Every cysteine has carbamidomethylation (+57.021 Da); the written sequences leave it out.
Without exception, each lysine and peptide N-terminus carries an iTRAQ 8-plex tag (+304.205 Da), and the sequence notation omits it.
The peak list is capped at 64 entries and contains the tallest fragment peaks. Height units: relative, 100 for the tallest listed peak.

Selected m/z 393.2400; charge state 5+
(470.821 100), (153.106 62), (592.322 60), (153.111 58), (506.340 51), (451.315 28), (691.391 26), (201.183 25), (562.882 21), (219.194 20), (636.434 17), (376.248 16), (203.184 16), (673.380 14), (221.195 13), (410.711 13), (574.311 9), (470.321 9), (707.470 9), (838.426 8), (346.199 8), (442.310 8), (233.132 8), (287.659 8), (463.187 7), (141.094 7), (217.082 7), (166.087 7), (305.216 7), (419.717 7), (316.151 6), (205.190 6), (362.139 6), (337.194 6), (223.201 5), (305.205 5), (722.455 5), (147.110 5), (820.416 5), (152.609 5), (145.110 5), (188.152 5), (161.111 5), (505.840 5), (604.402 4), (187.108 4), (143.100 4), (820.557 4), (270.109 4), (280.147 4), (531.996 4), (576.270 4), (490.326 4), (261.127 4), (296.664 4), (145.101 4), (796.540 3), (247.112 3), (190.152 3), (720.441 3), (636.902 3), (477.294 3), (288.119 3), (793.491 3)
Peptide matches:
1. ATDVM(+15.99)LAGKK 99%
Monoisotopic mass: 1961.1748 Da | Error: -5.7 ppm
Peaks accounted for: y3²⁺ = 470.821; b3 = 592.322; y4²⁺ = 506.340; y1 = 451.315; b4 = 691.391; y5²⁺ = 562.882; b1 = 376.248; b4-H2O = 673.380; b3-H2O = 574.311; b5 = 838.426; y2²⁺ = 442.310; internal M(+15.99)L-CO = 233.132; internal TDVM(+15.99) = 463.187; internal TD = 217.082; intact tag = 305.216; internal TDV = 316.151; internal DVM(+15.99) = 362.139; b5-H2O = 820.416; internal GK = 490.326; internal M(+15.99)L = 261.127; internal VM(+15.99) = 247.112; b2 = 477.294

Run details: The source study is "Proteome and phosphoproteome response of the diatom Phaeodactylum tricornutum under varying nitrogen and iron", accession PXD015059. organism=Phaeodactylum tricornutum. The sample: material: cells; fraction: fraction 3. Run on LTQ Orbitrap Velos.